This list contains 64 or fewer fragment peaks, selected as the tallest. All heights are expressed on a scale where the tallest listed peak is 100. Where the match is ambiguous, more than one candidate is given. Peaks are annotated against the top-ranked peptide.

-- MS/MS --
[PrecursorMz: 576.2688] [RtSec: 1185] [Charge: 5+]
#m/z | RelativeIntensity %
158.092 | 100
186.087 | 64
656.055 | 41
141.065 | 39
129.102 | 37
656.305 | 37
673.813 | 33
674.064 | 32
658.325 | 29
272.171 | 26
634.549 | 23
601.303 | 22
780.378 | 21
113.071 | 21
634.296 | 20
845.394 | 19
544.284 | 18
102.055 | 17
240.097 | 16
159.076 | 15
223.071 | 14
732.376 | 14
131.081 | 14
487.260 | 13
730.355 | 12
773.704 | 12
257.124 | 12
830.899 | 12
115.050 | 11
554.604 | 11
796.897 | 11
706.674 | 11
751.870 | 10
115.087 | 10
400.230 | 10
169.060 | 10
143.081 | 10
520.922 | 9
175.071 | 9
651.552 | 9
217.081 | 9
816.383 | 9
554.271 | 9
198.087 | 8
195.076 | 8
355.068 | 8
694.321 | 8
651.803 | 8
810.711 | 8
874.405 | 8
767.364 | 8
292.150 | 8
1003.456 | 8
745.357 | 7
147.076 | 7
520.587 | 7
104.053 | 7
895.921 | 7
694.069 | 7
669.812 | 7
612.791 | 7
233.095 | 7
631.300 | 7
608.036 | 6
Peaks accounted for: Imm-E at 102.055 | int GG at 115.050 | int AA-CO at 115.087 | int AS-CO at 131.081 | int AS-H2O at 141.065 | int AA at 143.081 | int SS-CO at 147.076 | a2 at 158.092 | int AS at 159.076 | b2-NH3 at 169.060 | int SS at 175.071 | b2 at 186.087 | int SE at 217.081 | b3-NH3 at 240.097 | b3 at 257.124 | y2 at 272.171 | y6-H2O++ at 292.150 | y3 at 400.230 | y4 at 487.260 | y18+++ at 520.587 | y18+++ isotope at 520.922 | y5 at 544.284 | y19+++ at 554.271 | y19+++ isotope at 554.604 | y6 at 601.303 | y7 at 658.325 | y23+++ at 706.674 | y24+++ at 730.355 | y8 at 745.357 | y17++ at 751.870 | y18++ at 780.378 | y26+++ at 816.383 | y19++ at 830.899 | y27+++ at 845.394 | y28+++ at 874.405 | y12 at 1003.456
ID: NAASSEEAKAEETGGGKEKGSGGSGGGSQPR [99%]
Molecular formula: C112H185N39O50
Monoisotopic mass: 2876.3132 Da
Backbone bonds with an ion: 17 of 30
Species: Homo sapiens
Precursor neutral mass: 2876.308 Da
Residues whose order the peaks leave open: N1-A2, K9-E12, G15-K19, G20-G23, P30-R31

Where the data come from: The sample comes from Homo sapiens. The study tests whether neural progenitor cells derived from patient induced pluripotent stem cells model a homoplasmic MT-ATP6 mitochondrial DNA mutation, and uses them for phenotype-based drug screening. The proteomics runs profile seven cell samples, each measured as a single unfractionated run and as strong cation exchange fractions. Sample details: method: strong cation exchange fractionation; extract: strong cation exchange peptide fraction; fraction: SCX fraction 5. Proteolysis: trypsin. Fragmentation | HCD.